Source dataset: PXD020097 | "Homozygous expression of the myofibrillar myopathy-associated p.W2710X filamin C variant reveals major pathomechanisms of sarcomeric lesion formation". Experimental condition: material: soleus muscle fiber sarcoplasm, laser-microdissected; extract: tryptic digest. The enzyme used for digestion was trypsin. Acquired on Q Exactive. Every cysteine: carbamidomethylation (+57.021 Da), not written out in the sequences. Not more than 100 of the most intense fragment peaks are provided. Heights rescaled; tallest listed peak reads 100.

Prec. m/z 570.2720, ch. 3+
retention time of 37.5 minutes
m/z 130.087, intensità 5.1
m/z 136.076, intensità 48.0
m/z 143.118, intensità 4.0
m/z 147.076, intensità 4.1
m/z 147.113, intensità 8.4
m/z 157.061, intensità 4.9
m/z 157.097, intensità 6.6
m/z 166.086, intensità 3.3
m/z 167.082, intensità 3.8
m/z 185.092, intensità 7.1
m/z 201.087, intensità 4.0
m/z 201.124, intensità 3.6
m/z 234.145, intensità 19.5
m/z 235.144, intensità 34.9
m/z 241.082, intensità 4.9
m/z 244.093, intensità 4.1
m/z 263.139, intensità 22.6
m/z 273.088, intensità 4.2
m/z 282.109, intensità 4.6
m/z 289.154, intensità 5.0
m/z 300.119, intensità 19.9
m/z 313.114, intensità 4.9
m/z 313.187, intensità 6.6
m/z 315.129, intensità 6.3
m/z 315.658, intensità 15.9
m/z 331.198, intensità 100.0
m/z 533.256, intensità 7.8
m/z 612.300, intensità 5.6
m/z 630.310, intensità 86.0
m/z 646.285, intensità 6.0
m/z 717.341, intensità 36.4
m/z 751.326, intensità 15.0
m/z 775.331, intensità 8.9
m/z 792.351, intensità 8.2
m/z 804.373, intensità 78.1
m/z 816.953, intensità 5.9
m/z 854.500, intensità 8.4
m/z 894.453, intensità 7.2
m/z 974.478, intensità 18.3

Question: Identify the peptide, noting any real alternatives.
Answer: VYAENSAGLSSPSDPSK [0.99]

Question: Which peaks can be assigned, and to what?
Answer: {"147.11": "y1", "234.15": "y2", "331.20": "y3", "533.26": "y5", "630.31": "y6", "315.66": "y6(2+)", "717.34": "y7", "804.37": "y8", "974.48": "y10", "263.14": "b2", "792.35": "b8", "130.09": "y1-NH3", "313.19": "y3-H2O", "157.10": "y3-H2O(2+)", "612.30": "y6-H2O", "646.29": "b6-H2O", "775.33": "b8-NH3", "235.14": "a2", "167.08": "SP-H2O internal", "185.09": "SP internal", "201.09": "AE internal", "201.12": "LS internal", "244.09": "EN internal", "282.11": "PSD-H2O internal", "300.12": "PSD internal", "315.13": "AEN internal", "136.08": "Imm-Y"}

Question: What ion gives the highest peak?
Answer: Peak at m/z 331.198, assigned y3: the last 3 residues (PSK), charge 1+.

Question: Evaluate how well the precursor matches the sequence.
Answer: Calculated m/z: 570.2723; error: -0.6 ppm.